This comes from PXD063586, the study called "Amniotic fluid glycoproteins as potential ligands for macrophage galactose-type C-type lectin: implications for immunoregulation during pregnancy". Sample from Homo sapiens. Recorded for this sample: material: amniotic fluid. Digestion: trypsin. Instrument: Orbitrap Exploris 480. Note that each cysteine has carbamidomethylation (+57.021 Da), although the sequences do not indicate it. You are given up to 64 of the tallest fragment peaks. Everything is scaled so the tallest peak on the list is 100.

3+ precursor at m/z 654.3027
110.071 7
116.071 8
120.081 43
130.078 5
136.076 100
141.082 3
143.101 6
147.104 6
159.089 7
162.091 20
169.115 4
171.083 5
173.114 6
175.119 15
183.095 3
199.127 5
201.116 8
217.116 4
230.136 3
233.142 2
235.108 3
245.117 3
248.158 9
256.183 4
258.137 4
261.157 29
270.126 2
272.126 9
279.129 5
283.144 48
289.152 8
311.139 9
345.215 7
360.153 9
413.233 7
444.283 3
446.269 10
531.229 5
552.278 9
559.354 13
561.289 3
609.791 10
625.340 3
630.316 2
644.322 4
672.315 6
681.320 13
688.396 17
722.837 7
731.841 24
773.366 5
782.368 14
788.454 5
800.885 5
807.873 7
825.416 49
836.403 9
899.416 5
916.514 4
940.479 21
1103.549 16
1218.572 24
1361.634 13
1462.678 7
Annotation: 175.119 = y1 | 173.114 = y3^2+ | 446.269 = y4 | 559.354 = y5 | 688.396 = y6 | 413.233 = y7^2+ | 940.479 = y8 | 1103.549 = y9 | 552.278 = y9^2+ | 1218.572 = y10 | 609.791 = y10^2+ | 1361.634 = y11 | 681.320 = y11^2+ | 1462.678 = y12 | 731.841 = y12^2+ | 782.368 = y13^2+ | 899.416 = y15^2+ | 311.139 = b2 | 672.315 = y11-H2O^2+ | 722.837 = y12-H2O^2+ | 773.366 = y13-H2O^2+ | 283.144 = a2 | 235.108 = int. FS | 110.071 = imm H | 120.081 = imm F | 136.076 = imm Y
Match: YFSTTE[+14.0157]DYDHEITGLR (prob. 0.90)
Mods: methylation on E6
Molecular formula: C87H125N21O31
Calculated mass: 1959.8850 Da
Explained intensity: 62%
From protein: Pancreatic adenocarcinoma up-regulated factor (ZG16B, Q96DA0)
Residues: 27-42
Taxon: Homo sapiens